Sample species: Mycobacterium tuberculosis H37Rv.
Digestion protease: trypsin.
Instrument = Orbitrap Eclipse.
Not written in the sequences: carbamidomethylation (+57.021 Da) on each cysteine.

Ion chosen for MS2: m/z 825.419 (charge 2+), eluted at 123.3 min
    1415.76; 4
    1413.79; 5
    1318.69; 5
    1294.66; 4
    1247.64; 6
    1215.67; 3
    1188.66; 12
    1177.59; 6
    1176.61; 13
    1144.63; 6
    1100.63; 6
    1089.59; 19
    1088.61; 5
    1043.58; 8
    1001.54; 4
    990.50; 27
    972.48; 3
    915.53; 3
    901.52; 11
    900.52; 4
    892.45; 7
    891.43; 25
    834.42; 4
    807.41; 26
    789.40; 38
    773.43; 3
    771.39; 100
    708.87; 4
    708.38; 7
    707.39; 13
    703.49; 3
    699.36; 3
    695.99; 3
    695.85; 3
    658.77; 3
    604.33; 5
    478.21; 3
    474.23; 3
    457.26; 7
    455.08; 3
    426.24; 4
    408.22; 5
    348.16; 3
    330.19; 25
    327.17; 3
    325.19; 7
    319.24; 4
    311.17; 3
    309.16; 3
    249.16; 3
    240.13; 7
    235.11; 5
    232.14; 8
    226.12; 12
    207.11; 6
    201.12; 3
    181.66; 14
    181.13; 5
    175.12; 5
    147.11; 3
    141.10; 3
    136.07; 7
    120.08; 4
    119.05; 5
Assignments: {"175.12": "y1 +R", "232.14": "y2 +G", "478.21": "y4 +MD", "834.42": "y8", "891.43": "y9 +G", "990.50": "y10 +V", "1176.61": "y12 +SV", "1247.64": "y13 +A", "1318.69": "y14 +A", "235.11": "b2 +AY", "474.23": "b5 +PAA", "972.48": "y10-H2O", "699.36": "y15-H2O^2+", "207.11": "a2", "240.13": "internal-PAA", "327.17": "internal-PAAS", "426.24": "internal-PAASV", "136.07": "imm Y"}
Peptide call: AYPAASVVGGTVVMDGR [99%]
Modifications: none | Molecular formula: C71H116N20O23S | Monoisotopic mass: 1648.8243 Da | Backbone bonds with an ion: 10 of 16 | Species: Mycobacterium tuberculosis | Neutral mass: 1648.823 Da | Stretches of unproven order: A1-Y2, S6-V7, G10-V13, M14-D15